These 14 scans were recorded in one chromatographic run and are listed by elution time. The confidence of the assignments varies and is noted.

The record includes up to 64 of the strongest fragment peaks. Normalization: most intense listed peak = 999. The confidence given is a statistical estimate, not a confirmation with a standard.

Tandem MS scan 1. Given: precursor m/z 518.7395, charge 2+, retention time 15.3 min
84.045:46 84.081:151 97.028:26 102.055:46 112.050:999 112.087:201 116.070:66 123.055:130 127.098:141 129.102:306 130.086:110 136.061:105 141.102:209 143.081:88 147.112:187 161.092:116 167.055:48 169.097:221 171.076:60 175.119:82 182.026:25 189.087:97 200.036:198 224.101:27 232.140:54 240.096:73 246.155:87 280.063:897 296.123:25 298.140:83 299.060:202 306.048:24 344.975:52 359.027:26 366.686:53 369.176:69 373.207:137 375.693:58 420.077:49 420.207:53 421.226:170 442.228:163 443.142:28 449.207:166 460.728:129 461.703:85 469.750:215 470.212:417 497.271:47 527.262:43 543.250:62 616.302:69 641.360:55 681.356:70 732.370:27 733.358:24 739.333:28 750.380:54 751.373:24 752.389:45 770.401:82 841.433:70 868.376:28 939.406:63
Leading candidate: PAEAKS(+79.97)PEK - 0.99
Observed mass: 1035.464 Da
Interpreted peaks:
147.112	y1+
373.207	y3+
739.333	y6+
868.376	y7+
939.406	y8+
470.212	y8++
169.097	b2+
298.140	b3+
369.176	b4+
497.271	b5+
129.102	y1-H2O+
130.086	y1-NH3+
442.228	y4-H3PO4+
641.360	y6-H3PO4+
770.401	y7-H3PO4+
841.433	y8-H3PO4+
421.226	y8-H3PO4++
461.703	y8-NH3++
141.102	a2+
469.750	parent-H3PO4++
84.045	imm. E-H2O
84.081	imm. K-NH3
102.055	imm. E

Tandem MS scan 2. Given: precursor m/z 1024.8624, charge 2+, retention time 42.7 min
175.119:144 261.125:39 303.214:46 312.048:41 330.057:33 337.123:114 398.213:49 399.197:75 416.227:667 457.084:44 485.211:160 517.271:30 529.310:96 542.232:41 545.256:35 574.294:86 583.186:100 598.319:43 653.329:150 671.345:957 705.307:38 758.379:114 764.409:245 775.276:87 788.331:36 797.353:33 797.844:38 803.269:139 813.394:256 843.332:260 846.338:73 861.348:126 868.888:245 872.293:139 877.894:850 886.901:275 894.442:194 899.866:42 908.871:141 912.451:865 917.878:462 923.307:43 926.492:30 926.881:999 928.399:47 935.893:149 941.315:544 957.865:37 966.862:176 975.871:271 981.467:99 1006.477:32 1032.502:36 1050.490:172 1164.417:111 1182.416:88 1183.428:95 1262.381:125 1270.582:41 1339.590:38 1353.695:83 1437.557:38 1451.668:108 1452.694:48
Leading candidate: SGDRS(+79.97)GYS(+79.97)S(+79.97)PGSPGTPGSR - 0.85 or S(+79.97)GDRSGYS(+79.97)S(+79.97)PGSPGTPGSR - 0.10
Localization is not certain.
Species: Macaca mulatta
Observed mass: 2047.710 Da
Interpreted peaks for the leading candidate:
175.119	y1+
416.227	y4+
517.271	y5+
574.294	y6+
671.345	y7+
758.379	y8+
912.451	y10+
583.186	b5+
803.269	b7+
398.213	y4-H2O+
399.197	y4-NH3+
653.329	y7-H2O+
894.442	y10-H2O+
981.467	y11-H3PO4+
846.338	y16-H3PO4++
485.211	b5-H3PO4+
542.232	b6-H3PO4+
872.293	b8-H3PO4+
775.276	a7+
975.871	parent-H3PO4++

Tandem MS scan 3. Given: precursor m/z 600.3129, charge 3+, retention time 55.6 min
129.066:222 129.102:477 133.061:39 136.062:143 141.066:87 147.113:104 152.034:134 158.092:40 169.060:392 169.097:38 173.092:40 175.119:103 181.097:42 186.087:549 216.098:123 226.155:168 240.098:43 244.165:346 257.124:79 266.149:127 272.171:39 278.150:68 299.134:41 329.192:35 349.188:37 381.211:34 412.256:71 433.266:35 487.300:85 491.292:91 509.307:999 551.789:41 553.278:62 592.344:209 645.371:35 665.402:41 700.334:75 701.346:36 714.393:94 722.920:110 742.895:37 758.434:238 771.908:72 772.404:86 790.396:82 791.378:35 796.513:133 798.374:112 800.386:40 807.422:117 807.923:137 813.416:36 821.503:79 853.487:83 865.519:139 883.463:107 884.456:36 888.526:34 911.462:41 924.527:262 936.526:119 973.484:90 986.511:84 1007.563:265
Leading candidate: GQAN(+0.98)ATRIPAKT(+79.97)PPAPK - 0.90
Observed mass: 1797.917 Da
Interpreted peaks:
147.113	y1+
244.165	y2+
412.256	y4+
509.307	y5+
986.511	y9+
714.393	y13++
771.908	y14++
807.422	y15++
186.087	b2+
257.124	b3+
700.334	b7+
813.416	b8+
129.102	y1-H2O+
226.155	y2-H2O+
592.344	y6-H3PO4+
888.526	y9-H3PO4+
665.402	y13-H3PO4++
722.920	y14-H3PO4++
758.434	y15-H3PO4++
169.060	b2-NH3+
240.098	b3-NH3+
158.092	a2+
169.097	PA internal
173.092	AT internal
266.149	PPA internal
329.192	ATR internal
772.404	y14++ 13C
807.923	y15++ 13C

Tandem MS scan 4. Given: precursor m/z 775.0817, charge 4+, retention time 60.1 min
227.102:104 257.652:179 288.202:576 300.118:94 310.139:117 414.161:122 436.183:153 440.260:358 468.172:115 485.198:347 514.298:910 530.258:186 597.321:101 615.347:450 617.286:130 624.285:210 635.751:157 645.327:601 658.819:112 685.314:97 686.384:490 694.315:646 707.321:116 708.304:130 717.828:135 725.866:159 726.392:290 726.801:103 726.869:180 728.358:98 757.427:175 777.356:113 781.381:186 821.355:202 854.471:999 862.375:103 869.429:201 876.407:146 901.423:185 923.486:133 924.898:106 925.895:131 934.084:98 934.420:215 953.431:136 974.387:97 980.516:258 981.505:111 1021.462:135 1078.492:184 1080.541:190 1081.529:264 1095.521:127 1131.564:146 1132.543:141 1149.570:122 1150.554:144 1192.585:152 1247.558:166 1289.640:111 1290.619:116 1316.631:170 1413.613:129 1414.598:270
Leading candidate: AQPSDNAPAKGNKS(+79.97)PS(+79.97)PPDGS(+79.97)PAATPEIR - 0.80
Observed mass: 3096.298 Da
Interpreted peaks:
288.202	y2+
514.298	y4+
257.652	y4++
615.347	y5+
686.384	y6+
757.427	y7+
854.471	y8+
1021.462	y9+
1078.492	y10+
694.315	y13++
923.486	y9-H3PO4+
980.516	y10-H3PO4+
1192.585	y12-H3PO4+
1289.640	y13-H3PO4+
645.327	y13-H3PO4++
685.314	y13-H2O++
777.356	y15-H3PO4++
924.898	y17-H3PO4++
227.102	PE internal
300.118	PSD internal
310.139	PPD internal
414.161	PSDN internal
485.198	PSDNA internal

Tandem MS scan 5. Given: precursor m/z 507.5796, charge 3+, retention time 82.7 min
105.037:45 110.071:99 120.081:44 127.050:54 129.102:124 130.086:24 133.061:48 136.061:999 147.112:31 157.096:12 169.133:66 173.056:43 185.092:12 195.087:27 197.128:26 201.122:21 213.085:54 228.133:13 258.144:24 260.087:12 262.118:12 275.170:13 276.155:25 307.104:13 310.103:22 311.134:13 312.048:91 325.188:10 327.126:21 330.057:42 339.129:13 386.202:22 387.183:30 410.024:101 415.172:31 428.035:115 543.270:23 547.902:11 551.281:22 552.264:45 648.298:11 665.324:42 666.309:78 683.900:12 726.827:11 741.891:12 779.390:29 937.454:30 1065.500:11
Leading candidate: GDSPVQGTIN(+0.98)FEQK - 0.75 or GDSPVQGTINFEQ(+0.98)K - 0.15
Localization is not certain.
Species: Macaca mulatta
Observed mass: 1519.717 Da
Interpreted peaks for the leading candidate:
147.112	y1+
275.170	y2+
551.281	y4+
666.309	y5+
779.390	y6+
937.454	y8+
173.056	b2+
260.087	b3+
129.102	y1-H2O+
130.086	y1-NH3+
258.144	y2-NH3+
386.202	y3-H2O+
387.183	y3-NH3+
648.298	y5-H2O+
339.129	b4-H2O+
120.081	imm. F

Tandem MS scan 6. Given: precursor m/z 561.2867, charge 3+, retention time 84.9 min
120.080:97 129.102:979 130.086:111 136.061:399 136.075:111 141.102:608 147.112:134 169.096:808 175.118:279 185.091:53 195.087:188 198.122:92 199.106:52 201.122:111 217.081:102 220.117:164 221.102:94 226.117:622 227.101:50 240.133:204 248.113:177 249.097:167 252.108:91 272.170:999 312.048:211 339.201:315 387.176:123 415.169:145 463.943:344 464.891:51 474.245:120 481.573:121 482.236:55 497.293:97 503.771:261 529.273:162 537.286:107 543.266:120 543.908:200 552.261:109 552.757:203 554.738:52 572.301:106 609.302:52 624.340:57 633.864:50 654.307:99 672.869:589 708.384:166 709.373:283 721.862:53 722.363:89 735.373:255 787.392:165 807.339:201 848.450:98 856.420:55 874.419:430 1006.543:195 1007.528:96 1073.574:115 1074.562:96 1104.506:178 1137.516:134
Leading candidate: APAPQLPSIPDRS(+79.97)PR - 0.99
Observed mass: 1680.838 Da
Interpreted peaks:
175.118	y1+
272.170	y2+
807.339	y6+
1104.506	y9+
552.757	y9++
609.302	y10++
721.862	y12++
481.573	y12+++
169.096	b2+
240.133	b3+
497.293	y4-H3PO4+
709.373	y6-H3PO4+
1006.543	y9-H3PO4+
503.771	y9-H3PO4++
624.340	y11-H3PO4++
672.869	y12-H3PO4++
708.384	y13-H3PO4++
141.102	a2+
185.091	PS internal
198.122	PQ-CO internal
201.122	SI internal
226.117	PQ internal
339.201	PQL internal
722.363	y12++ 13C

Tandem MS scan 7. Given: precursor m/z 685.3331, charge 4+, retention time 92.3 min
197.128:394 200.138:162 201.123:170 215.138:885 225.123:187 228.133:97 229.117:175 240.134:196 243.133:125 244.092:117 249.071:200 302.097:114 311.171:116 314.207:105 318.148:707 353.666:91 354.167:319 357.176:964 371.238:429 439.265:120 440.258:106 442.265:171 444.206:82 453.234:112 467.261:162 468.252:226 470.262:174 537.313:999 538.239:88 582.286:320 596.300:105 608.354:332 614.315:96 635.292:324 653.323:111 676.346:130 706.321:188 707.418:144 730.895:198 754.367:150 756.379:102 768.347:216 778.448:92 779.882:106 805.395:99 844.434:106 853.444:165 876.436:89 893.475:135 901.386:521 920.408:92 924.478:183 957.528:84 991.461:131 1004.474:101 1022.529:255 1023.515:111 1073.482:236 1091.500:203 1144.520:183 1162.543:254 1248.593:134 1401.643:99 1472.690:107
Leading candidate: EIEVLEHGDSAPAAAKEN(+0.98)AVAPS(+79.97)PVR - 0.90
Species: Macaca mulatta
Observed mass: 2737.303 Da
Interpreted peaks:
371.238	y3+
538.239	y4+
635.292	y5+
318.148	y5++
706.321	y6+
353.666	y6++
805.395	y7+
876.436	y8+
991.461	y9+
1248.593	y11+
779.882	y15++
243.133	b2+
440.258	y4-H3PO4+
537.313	y5-H3PO4+
608.354	y6-H3PO4+
707.418	y7-H3PO4+
778.448	y8-H3PO4+
893.475	y9-H3PO4+
1022.529	y10-H3PO4+
730.895	y15-H3PO4++
225.123	b2-H2O+
354.167	b3-H2O+
453.234	b4-H2O+
1004.474	b9-H2O+
1091.500	b10-H2O+
1162.543	b11-H2O+
1472.690	b15-H2O+
215.138	a2+
197.128	PV internal
200.138	AK internal
201.123	EV-CO internal
229.117	EV internal
240.134	APA internal
311.171	APAA internal
357.176	N(+0.98)AVA internal
439.265	PAAAK internal
444.206	AKEN(+0.98) internal

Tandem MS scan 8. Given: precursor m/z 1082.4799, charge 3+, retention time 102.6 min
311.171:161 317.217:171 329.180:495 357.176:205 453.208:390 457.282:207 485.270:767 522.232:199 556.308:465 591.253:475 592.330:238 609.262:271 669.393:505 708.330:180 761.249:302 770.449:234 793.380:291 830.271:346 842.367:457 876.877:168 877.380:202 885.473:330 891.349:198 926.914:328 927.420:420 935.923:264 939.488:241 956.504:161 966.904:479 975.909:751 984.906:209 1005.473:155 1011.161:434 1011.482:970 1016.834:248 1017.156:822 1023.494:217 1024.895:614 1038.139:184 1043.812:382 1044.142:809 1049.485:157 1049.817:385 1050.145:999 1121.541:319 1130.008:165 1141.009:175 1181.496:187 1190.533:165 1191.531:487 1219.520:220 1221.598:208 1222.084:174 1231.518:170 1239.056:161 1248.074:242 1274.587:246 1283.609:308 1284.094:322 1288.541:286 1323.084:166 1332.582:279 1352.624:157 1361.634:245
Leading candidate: KAEGVALTNATGAVESTSQAGDRGS(+79.97)VSS(+79.97)YDR with an M+1 precursor - 0.20 or KAEGVALT(+79.97)NATGAVESTSQAGDRGSVSS(+79.97)YDR with an M+1 precursor - 0.15 or KAEGVALTNATGAVESTS(+79.97)QAGDRGSVSS(+79.97)YDR with an M+1 precursor - 0.10 or KAEGVALTNAT(+79.97)GAVESTSQAGDRGSVSS(+79.97)YDR with an M+1 precursor - 0.10
Localization is not certain.
Observed mass: 3244.418 Da (M+1 peak)
Interpreted peaks for the leading candidate:
453.208	y3+
329.180	b3+
485.270	b5+
556.308	b6+
669.393	b7+
522.232	y4-H3PO4+
609.262	y5-H3PO4+
708.330	y6-H3PO4+
311.171	b3-H2O+
1049.485	parent-H3PO4+++
1049.817	parent-H3PO4+++ 13C
1050.145	parent-H3PO4+++ 13C2

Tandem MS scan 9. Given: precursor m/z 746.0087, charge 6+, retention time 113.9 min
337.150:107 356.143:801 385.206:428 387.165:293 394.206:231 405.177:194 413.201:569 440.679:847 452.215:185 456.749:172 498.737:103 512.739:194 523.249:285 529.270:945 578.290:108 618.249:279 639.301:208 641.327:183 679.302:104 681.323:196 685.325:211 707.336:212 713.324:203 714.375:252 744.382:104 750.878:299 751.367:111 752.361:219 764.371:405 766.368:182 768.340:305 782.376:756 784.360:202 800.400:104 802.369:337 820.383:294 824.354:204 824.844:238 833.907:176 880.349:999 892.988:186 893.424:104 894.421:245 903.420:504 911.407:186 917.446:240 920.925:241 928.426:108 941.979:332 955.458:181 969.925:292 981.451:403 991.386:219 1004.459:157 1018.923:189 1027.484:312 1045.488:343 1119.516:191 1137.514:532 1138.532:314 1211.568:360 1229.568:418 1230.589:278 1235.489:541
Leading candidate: EFQTGKEPQPSPPAQETGYSTLAQSYPSDLPEEPSS(+79.97)PQER with an M+1 precursor - 0.70 or EFQTGKEPQPSPPAQETGYSTLAQSYPSDLPEEPS(+79.97)SPQER with an M+1 precursor - 0.15
Localization is not certain.
Observed mass: 4470.009 Da (M+1 peak)
Interpreted peaks for the leading candidate:
529.270	y4+
880.349	y7+
440.679	y7++
1235.489	y10+
618.249	y10++
824.354	y14++
405.177	b3+
820.383	b7+
917.446	b8+
1045.488	b9+
523.249	b9++
1229.568	b11+
955.458	b18++
685.325	y6-H3PO4+
782.376	y7-H3PO4+
911.407	y8-H3PO4+
991.386	y8-H2O+
1137.514	y10-H3PO4+
387.165	b3-H2O+
802.369	b7-H2O+
1027.484	b9-H2O+
1211.568	b11-H2O+
356.143	PEE internal
394.206	PPAQ internal
413.201	PSDL internal
452.215	EPQP internal
578.290	PSPPAQ internal

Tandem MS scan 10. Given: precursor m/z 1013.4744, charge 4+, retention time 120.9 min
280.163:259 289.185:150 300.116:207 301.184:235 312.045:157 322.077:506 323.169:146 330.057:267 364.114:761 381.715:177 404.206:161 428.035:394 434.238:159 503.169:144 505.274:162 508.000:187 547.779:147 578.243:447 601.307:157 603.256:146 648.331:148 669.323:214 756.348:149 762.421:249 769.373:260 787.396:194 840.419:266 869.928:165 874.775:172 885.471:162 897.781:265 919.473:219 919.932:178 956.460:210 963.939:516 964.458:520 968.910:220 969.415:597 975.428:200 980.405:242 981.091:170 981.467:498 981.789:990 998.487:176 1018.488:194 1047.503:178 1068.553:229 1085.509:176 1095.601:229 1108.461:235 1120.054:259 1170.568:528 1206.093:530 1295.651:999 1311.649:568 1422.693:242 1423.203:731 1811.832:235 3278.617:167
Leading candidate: SEM(+15.99)LTSEDAQPGS(+79.97)PLATGTDQVSLDKPLSSAAHLDDAAK with an M+1 precursor - 0.85
Observed mass: 4049.868 Da (M+1 peak)
Interpreted peaks:
289.185	y3+
404.206	y4+
769.373	y7+
840.419	y8+
998.487	y10+
1085.509	y11+
1295.651	y13+
648.331	y13++
869.928	y17++
919.473	y18++
1120.054	y22++
1170.568	y23++
1206.093	y24++
1423.203	y28++
981.467	y29+++
364.114	b3+
578.243	b5+
980.405	b9+
1108.461	b10+
1422.693	y29-H3PO4++
300.116	b3-CH4SO+
322.077	PGS(+79.97) internal

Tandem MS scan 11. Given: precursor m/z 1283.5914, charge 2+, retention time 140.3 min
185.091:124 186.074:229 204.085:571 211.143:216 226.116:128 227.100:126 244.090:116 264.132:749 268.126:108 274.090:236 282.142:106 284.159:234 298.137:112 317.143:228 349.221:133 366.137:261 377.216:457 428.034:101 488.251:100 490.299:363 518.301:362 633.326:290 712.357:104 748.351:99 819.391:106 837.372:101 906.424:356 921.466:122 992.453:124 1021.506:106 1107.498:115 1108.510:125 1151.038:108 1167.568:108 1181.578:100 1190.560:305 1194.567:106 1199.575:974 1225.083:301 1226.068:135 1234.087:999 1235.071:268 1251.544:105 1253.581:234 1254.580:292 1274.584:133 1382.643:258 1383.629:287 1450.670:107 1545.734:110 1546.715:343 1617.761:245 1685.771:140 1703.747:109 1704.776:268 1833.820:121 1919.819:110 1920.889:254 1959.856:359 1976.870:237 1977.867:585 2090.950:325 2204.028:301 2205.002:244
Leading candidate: S(+79.97)PPLIGSESAYESFLSADDKASGR with an M+2 precursor - 0.70 or SPPLIGSES(+79.97)AYESFLSADDKASGR with an M+2 precursor - 0.15
Localization is not certain.
Observed mass: 2565.168 Da (M+2 peak)
Interpreted peaks for the leading candidate:
518.301	y5+
633.326	y6+
748.351	y7+
819.391	y8+
906.424	y9+
1382.643	y13+
1976.870	y19+
1685.771	y16-H2O+
1959.856	y19-NH3+
1190.560	y23-NH3++
264.132	b3-H3PO4+
377.216	b4-H3PO4+
490.299	b5-H3PO4+
921.466	b10-H3PO4+
1833.820	b18-H3PO4+
1977.867	y19+ 13C

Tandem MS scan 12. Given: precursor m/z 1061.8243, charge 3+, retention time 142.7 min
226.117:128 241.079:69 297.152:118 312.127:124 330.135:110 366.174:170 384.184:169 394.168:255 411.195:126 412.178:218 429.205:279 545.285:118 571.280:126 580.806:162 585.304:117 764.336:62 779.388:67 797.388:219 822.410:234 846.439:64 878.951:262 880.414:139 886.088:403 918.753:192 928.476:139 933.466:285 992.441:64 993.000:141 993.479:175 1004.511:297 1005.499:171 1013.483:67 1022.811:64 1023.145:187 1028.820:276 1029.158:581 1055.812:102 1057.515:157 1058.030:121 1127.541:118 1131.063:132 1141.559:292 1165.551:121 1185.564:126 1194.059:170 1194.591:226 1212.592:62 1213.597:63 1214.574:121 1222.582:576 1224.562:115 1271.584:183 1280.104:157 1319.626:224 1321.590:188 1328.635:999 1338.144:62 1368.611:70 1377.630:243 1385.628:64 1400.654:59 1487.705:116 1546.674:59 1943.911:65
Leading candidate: VGGTNPN(+0.98)GGS(+79.97)FEEVLSSTAHASAQSLAGGSRR with an M+1 precursor - 0.90
Observed mass: 3182.451 Da (M+1 peak)
Interpreted peaks:
545.285	y11++
580.806	y12++
822.410	y17++
878.951	y18++
928.476	y19++
993.000	y20++
1057.515	y21++
1131.063	y22++
1214.574	y23++
1271.584	y25++
1377.630	y27++
429.205	b5+
1165.551	y23-H3PO4++
1194.059	y24-H3PO4++
1222.582	y25-H3PO4++
1280.104	y26-H3PO4++
1328.635	y27-H3PO4++
1368.611	y27-H2O++
1385.628	y28-H3PO4++
297.152	b4-H2O+
411.195	b5-H2O+
412.178	b5-NH3+
1028.820	parent-H3PO4+++
1055.812	parent-NH3+++
1029.158	parent-H3PO4+++ 13C

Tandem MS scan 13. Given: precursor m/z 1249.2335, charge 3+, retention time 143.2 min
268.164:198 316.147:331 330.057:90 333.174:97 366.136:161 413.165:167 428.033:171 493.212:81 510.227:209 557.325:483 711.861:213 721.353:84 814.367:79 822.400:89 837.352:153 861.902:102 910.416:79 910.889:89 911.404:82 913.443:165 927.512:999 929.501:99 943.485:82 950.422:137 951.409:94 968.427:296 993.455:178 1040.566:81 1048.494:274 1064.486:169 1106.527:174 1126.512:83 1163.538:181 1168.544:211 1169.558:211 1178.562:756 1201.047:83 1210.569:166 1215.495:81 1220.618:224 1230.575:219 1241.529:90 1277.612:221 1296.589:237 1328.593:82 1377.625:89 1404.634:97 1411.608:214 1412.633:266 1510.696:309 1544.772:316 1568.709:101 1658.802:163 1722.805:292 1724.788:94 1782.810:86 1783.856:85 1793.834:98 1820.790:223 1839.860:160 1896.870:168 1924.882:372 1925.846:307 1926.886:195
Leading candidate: GISEDSHLESLQDVGQSAAPTFM(+15.99)IS(+79.97)PETVTGMGEK with an M+1 precursor - 0.85
Observed mass: 3744.679 Da (M+1 peak)
Interpreted peaks:
333.174	y3+
721.353	y7+
822.400	y8+
1048.494	y10+
1215.495	y11+
1820.790	y16+
910.889	y16++
968.427	b9+
1168.544	b11+
1510.696	b14+
1782.810	b17+
1924.882	b19+
316.147	y3-NH3+
1377.625	y13-H3PO4+
1411.608	y13-CH4SO+
1722.805	y16-H3PO4+
861.902	y16-H3PO4++
1793.834	y17-H3PO4+
950.422	b9-H2O+
493.212	PTFM(+15.99) internal

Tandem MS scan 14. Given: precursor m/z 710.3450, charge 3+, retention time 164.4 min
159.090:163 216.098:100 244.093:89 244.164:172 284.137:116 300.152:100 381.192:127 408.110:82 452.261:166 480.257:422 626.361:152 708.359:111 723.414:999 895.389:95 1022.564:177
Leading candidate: NEPTT(+79.97)PSWLADIPPWVPK with an M+1 precursor - 0.50 or NEPTTPS(+79.97)WLADIPPWVPK with an M+1 precursor - 0.25 or NEPT(+79.97)TPSWLADIPPWVPK with an M+1 precursor - 0.15
Localization is not certain.
Observed mass: 2128.013 Da (M+1 peak)
Interpreted peaks for the leading candidate:
244.164	y2+
626.361	y5+
723.414	y6+
1022.564	y9+
244.093	b2+
895.389	b8-H3PO4+
216.098	a2+
284.137	PW internal
300.152	LAD internal
381.192	PPW internal
480.257	PPWV internal
159.090	imm. W

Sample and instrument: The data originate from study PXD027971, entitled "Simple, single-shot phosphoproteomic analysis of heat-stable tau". The study covers Macaca mulatta and Rattus norvegicus. Heat-stable (boiled, high salt, beta-mercaptoethanol) brain lysate; DTT or TCEP reduction, iodoacetamide alkylation, trypsin digestion, C18 desalting; total or TiO2-enriched phosphopeptides; nanoAcquity C18 140 min gradient, Q Exactive Plus, top-20 DDA HCD. Recorded for this sample: material: dorsolateral prefrontal cortex; time: 25.3 years of age; age group: aged; extract: heat-stable fraction, TiO2 phosphopeptide enrichment. The protein sample was treated with trypsin for digestion.